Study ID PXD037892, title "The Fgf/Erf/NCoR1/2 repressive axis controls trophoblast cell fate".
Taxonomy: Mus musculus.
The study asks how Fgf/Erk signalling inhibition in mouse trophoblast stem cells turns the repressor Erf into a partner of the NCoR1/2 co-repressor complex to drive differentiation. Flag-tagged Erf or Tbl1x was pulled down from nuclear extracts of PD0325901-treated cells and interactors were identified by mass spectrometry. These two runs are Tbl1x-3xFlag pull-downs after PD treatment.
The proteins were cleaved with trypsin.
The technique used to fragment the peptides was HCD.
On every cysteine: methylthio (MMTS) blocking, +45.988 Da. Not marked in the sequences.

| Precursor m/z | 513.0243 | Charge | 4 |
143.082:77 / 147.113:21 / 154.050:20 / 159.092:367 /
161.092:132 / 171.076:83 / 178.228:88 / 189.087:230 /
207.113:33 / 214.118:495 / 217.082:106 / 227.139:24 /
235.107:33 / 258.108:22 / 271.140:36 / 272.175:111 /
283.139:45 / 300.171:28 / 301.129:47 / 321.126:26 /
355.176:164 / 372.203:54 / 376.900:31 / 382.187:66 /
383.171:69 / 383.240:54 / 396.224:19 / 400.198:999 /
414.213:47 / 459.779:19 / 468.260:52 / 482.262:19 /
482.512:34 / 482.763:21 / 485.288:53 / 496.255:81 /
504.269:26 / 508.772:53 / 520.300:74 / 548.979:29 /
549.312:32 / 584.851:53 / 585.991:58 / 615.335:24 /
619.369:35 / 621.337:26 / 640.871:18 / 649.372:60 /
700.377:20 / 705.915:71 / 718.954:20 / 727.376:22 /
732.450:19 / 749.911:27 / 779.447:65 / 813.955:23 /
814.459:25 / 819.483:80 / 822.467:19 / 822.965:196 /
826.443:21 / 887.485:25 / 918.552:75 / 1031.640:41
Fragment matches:
- 147.113: y1 +K
- 383.240: y3 +HV
- 520.300: y4 +H
- 619.369: y5 +V
- 732.450: y6 +L
- 819.483: y7 +S
- 918.552: y8 +V
- 459.779: y8^2+
- 1031.640: y9 +I
- 584.851: y10^2+ +H
- 649.372: y11^2+ +Q(deam)
- 705.915: y12^2+ +I
- 779.447: y13^2+ +F
- 822.965: y14^2+ +S
- 548.979: y14^3+
- 887.485: y15^2+ +E
- 189.087: b2 +ST
- 813.955: y14-H2O^2+
- 814.459: y14-NH3^2+
- 171.076: b2-H2O
- 258.108: b3-H2O
- 161.092: a2
- 508.772: parent-NH3^4+
- 549.312: y14^3+ isotope
ID: STSESFIQ(deam)HIVSLVHHVK - 99%
Mods: deamidation on Q8 | Formula: C92H145N25O28 | Explained intensity: 30%